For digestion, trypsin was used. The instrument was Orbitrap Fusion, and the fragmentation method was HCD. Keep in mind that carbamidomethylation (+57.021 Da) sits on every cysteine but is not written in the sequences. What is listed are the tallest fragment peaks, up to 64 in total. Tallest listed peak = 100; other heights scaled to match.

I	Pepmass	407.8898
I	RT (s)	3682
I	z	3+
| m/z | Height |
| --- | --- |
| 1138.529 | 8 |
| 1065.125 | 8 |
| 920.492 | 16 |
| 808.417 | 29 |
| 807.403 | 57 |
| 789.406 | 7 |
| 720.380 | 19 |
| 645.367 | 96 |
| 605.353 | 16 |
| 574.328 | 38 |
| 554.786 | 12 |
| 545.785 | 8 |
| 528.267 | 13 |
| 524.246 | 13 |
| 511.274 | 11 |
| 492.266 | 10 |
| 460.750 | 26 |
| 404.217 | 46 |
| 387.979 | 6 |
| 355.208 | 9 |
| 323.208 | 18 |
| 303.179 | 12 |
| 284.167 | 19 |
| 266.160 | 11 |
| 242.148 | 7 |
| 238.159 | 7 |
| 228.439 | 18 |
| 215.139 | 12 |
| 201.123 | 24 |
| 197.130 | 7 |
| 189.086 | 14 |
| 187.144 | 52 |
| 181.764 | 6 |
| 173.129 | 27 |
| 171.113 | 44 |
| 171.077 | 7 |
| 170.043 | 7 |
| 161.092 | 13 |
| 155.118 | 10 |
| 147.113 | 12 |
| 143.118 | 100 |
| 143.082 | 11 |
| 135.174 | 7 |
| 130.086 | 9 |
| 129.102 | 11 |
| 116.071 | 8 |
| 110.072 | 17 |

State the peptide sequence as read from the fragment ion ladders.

Since the precursor at m/z 407.8898 has charge 3+, its neutral mass is 1220.648 Da.

y-ion ladder, read starting at the C-terminus, from H2O plus a proton (19.018):
y1 147.113: +128.095 = K
y2 284.167: +137.054 = H
y3 355.208: +71.041 = A
y4 492.266: +137.058 = H
y5 605.353: +113.087 = L/I
y6 720.380: +115.027 = D
y7 807.403: +87.023 = S
y8 920.492: +113.089 = L/I
What is left from the last y ion to MH+: 301.16 = a gap that this step does not resolve

Reading, N- to C-terminus: (301.16 Da)LSDLHAHK (unresolved stretches are given as masses). Each L may be isoleucine.

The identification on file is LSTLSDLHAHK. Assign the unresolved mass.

LST accounts for the 301.16 gap (calc. 301.164).
Peptide mass: 1220.651 Da (calculated).

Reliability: 99%
Fragment annotation:
- 147.113: y_1
- 284.167: y_2
- 355.208: y_3
- 492.266: y_4
- 605.353: y_5
- 303.179: y_5(2+)
- 720.380: y_6
- 807.403: y_7
- 920.492: y_8
- 460.750: y_8(2+)
- 511.274: y_9(2+)
- 554.786: y_10(2+)
- 201.123: b_2
- 129.102: y_1-18
- 130.086: y_1-17
- 266.160: y_2-18
- 789.406: y_7-18
- 545.785: y_10-18(2+)
- 173.129: a_2
- 110.072: immonium H